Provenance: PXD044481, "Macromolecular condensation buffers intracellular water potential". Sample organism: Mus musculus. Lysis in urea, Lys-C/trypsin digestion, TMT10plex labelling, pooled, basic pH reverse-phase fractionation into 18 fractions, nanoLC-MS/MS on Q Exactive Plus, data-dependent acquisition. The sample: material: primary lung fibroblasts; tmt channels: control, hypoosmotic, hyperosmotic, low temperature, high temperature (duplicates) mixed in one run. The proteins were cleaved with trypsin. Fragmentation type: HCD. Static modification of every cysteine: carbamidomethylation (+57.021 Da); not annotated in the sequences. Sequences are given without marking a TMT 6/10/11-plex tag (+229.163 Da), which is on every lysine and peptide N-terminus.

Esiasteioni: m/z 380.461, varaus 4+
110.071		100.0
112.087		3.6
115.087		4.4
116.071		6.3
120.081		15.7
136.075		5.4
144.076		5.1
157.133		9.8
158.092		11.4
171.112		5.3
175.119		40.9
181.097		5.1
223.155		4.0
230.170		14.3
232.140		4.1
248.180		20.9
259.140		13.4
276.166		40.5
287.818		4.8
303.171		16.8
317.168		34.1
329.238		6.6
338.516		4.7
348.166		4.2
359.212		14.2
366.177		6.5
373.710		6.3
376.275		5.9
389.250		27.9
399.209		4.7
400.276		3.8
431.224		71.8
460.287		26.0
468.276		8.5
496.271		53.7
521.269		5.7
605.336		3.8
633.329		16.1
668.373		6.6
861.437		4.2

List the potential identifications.
EHHIDPTAITR, probability 0.99

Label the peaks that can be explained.
  110.071 immonium H
  112.087 immonium R-17
  158.092 y1-17
  175.119 y1
  230.170 cleaved tag
  259.140 y2-17
  276.166 y2
  287.818 b5(3+)
  317.168 b3(2+)
  359.212 b1
  366.177 internal HID
  373.710 b4(2+)
  389.250 y3
  431.224 b5(2+)
  460.287 y4
  468.276 a2
  496.271 b2
  521.269 b7-18(2+)
  605.336 a3
  633.329 b3
  861.437 b5

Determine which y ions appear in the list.
y1, y2, y3 and y4.

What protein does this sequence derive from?
Plasmanylethanolamine desaturase 1 (Peds1, Q99LQ7), residues 120 to 130; the same sequence is also encoded elsewhere (other genes: 1).

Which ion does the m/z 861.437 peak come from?
The peak at m/z 861.437 is assigned to b5, which represents the first 5 residues (EHHID), charge 1+.

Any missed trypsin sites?
Count: 0.